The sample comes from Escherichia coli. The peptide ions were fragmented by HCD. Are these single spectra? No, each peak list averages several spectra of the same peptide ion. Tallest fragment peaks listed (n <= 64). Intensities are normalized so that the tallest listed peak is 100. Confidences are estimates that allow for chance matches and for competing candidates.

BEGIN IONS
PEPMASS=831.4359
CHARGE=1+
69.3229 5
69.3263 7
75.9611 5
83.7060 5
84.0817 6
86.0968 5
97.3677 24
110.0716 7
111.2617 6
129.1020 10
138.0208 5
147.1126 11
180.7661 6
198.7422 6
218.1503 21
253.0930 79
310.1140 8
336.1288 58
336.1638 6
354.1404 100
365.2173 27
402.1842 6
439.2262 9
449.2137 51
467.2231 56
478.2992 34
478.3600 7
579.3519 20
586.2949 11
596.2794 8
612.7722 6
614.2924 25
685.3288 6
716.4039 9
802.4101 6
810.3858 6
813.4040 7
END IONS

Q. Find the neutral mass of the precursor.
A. 830.429 Da [(m/z − 1.00728) × 1].

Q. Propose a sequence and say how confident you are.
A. DHTLFAK
Assignment confidence: high

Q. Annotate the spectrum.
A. 147.11 is y1, 218.15 is y2, 365.22 is y3, 478.30 is y4, 579.35 is y5, 716.40 is y6, 253.09 is b2, 354.14 is b3, 467.22 is b4, 614.29 is b5, 685.33 is b6, 129.10 is y1-H2O, 449.21 is b4-H2O, 596.28 is b5-H2O, 439.23 is a4, 586.29 is a5, 84.08 is immonium K-NH3, 86.10 is immonium L/I, 110.07 is immonium H